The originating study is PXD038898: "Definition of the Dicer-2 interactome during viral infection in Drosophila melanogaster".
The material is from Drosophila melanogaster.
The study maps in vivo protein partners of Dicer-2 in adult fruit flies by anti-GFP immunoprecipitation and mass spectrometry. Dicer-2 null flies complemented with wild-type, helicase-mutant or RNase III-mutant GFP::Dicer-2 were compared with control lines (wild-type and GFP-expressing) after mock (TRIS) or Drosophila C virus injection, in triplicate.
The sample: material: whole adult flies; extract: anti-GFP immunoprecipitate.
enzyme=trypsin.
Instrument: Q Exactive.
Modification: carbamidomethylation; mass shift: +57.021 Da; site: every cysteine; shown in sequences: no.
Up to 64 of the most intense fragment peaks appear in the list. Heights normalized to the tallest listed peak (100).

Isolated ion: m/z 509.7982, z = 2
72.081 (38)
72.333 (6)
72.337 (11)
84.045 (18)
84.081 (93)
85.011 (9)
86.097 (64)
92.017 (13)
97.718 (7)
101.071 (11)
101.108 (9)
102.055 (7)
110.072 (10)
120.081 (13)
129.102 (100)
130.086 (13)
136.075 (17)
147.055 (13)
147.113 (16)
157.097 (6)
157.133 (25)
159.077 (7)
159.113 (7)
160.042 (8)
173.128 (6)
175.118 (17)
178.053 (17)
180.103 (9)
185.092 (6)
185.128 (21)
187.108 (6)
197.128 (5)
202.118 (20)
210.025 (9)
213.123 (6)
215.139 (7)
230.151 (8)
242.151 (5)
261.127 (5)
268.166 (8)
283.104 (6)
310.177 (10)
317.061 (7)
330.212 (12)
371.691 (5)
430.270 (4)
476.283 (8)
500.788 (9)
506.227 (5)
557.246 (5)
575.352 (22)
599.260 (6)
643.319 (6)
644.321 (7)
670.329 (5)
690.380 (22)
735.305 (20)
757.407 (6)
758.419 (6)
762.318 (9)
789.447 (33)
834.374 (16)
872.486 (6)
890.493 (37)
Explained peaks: 72.081 immonium V | 84.081 immonium K-NH3 | 86.097 immonium L/I | 101.108 a1 | 175.118 y1 | 213.123 b2-NH3 | 230.151 b2 | 476.283 y4 | 500.788 parent-H2O++ | 575.352 y5 | 690.380 y6 | 789.447 y7 | 872.486 y8-H2O | 890.493 y8
Peptide: KTVDVLTSR, 99%
Molecular formula: C43H79N13O15; Protein: Pre-mRNA-splicing factor CWC22 homolog (ncm, Q9VJ87); Precursor neutral mass: 1017.582 Da